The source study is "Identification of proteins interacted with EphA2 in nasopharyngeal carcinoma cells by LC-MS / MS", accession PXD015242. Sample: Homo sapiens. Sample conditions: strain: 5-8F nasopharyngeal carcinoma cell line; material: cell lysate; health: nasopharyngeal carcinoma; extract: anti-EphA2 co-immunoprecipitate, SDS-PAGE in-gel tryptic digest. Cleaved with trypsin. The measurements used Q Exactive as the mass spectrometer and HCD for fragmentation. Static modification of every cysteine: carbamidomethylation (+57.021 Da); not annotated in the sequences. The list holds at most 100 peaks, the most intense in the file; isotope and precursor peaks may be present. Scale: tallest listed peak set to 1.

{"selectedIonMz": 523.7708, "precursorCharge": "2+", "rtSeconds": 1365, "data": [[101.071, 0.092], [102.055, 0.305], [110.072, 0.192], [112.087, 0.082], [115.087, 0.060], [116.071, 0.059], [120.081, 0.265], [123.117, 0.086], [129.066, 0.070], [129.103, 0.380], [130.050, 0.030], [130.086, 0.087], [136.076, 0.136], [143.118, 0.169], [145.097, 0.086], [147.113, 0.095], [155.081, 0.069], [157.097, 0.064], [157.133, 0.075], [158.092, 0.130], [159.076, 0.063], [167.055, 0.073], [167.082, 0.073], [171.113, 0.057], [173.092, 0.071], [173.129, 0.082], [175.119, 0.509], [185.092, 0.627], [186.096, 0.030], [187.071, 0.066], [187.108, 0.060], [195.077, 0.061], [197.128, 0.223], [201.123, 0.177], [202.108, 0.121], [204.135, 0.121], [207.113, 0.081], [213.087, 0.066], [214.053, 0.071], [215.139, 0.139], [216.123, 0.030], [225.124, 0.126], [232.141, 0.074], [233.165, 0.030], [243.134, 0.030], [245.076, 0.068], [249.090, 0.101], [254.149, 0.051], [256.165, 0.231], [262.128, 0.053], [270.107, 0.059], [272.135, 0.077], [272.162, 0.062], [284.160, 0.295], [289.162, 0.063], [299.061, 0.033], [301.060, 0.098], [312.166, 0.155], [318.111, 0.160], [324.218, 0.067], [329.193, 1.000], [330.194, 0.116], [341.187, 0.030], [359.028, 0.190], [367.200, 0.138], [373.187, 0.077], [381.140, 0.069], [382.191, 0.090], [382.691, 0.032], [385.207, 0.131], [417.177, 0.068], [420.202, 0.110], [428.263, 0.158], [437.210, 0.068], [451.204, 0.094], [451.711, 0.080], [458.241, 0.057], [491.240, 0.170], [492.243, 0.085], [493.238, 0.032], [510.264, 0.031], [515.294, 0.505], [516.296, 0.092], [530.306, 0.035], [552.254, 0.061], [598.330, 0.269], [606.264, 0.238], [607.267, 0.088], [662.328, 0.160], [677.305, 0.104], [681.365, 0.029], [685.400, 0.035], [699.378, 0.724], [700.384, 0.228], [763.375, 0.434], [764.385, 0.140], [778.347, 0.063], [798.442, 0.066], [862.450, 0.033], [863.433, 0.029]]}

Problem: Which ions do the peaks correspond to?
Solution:
175.119 y1
232.141 y2
329.193 y3
428.263 y4
515.294 y5
662.328 y6
763.375 y7
382.191 y7 2+
862.450 y8
185.092 b2
284.160 b3
385.207 b4
158.092 y1-NH3
312.166 y3-NH3
598.330 y6-CH4SO
699.378 y7-CH4SO
373.187 y7-H2O 2+
798.442 y8-CH4SO
458.241 y9-H2O 2+
167.082 b2-H2O
367.200 b4-H2O
157.097 a2
256.165 a3
254.149 internal VPG
272.162 internal AVT
112.087 R-NH3 immonium
186.096 b2 13C
330.194 y3 13C
382.691 y7 2+ 13C
516.296 y5 13C
700.384 y7-CH4SO 13C
764.385 y7 13C

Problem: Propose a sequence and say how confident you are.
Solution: (+42.01)-AAVTM(+15.99)SVPGR
ID confidence: 0.99
Other possibilities: none in contention

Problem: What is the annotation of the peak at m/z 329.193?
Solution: Ion y3 is the peak at m/z 329.193: the last 3 residues (PGR), charge 1+.

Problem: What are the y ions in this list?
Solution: y1, y2, y3, y4, y5, y6, y7 and y8.

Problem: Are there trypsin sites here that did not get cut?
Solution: Count: 0.